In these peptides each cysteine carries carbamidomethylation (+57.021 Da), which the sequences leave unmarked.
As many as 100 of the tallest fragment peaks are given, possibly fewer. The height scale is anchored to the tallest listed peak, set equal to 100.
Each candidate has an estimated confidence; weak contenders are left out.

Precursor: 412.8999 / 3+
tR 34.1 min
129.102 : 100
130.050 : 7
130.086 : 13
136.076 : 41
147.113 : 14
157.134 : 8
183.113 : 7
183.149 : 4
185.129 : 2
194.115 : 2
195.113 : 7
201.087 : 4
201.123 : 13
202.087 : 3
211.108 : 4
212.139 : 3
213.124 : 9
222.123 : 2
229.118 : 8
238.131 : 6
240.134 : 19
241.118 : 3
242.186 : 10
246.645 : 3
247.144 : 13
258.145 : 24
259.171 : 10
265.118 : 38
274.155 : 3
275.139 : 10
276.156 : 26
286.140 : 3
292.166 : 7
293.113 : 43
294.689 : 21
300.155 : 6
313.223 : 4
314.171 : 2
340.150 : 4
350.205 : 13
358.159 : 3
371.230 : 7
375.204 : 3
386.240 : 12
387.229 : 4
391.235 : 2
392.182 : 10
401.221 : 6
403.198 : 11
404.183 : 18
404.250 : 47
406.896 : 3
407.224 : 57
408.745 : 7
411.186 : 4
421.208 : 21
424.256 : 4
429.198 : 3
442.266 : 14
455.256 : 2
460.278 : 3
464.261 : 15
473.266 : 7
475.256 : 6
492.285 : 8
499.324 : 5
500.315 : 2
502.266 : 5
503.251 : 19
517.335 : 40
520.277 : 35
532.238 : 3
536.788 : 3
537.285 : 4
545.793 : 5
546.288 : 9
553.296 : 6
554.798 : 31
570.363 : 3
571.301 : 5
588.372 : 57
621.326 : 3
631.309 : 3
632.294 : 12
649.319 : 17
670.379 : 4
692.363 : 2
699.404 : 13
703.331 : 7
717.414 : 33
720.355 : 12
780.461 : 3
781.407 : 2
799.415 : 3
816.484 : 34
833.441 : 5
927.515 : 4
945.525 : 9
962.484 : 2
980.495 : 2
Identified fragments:
147.11 → y1 +K
276.16 → y2 +E
404.25 → y3 +K
517.34 → y4 +L
259.17 → y4 2+
588.37 → y5 +A
294.69 → y5 2+
717.41 → y6 +E
816.48 → y7 +V
408.75 → y7 2+
945.53 → y8 +E
473.27 → y8 2+
554.80 → y9 2+ +Y
292.17 → b2 +KY
421.21 → b3 +E
211.11 → b3 2+
520.28 → b4 +V
649.32 → b5 +E
720.36 → b6 +A
833.44 → b7 +L
545.79 → b9 2+ +KE
129.10 → y1-H2O
130.09 → y1-NH3
258.15 → y2-H2O
386.24 → y3-H2O
194.12 → y3-NH3 2+
499.32 → y4-H2O
570.36 → y5-H2O
699.40 → y6-H2O
350.21 → y6-H2O 2+
927.52 → y8-H2O
464.26 → y8-H2O 2+
546.29 → y9-NH3 2+
274.16 → b2-H2O
275.14 → b2-NH3
403.20 → b3-H2O
404.18 → b3-NH3
502.27 → b4-H2O
503.25 → b4-NH3
631.31 → b5-H2O
632.29 → b5-NH3
703.33 → b6-NH3
536.79 → b9-H2O 2+
537.29 → b9-NH3 2+
492.29 → a4
621.33 → a5
692.36 → a6
406.90 → precursor-H2O 3+
407.22 → precursor-NH3 3+
157.13 → int. AL-CO
185.13 → int. AL
201.09 → int. EA
201.12 → int. EV-CO
229.12 → int. EV
242.19 → int. LK
265.12 → int. YE-CO
293.11 → int. YE
300.16 → int. VEA
313.22 → int. ALK
314.17 → int. EAL
340.15 → int. EVE-H2O
358.16 → int. EVE
371.23 → int. LKE
392.18 → int. YEV
429.20 → int. EVEA
442.27 → int. EALK
136.08 → Y immonium
Proposed peptides:
1) KYEVEALKEK, 0.99
Mods: none
Theoretical neutral mass: 1235.6762 Da
Error: +1.4 ppm
Share of listed intensity explained: 87%
Protein match: Nuclear distribution protein nudE-like 1 (NDEL1, Q9GZM8)
Location: 73-82
Order not fixed by the main ion series: none

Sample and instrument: Species: Homo sapiens. The technique used to fragment the peptides was HCD.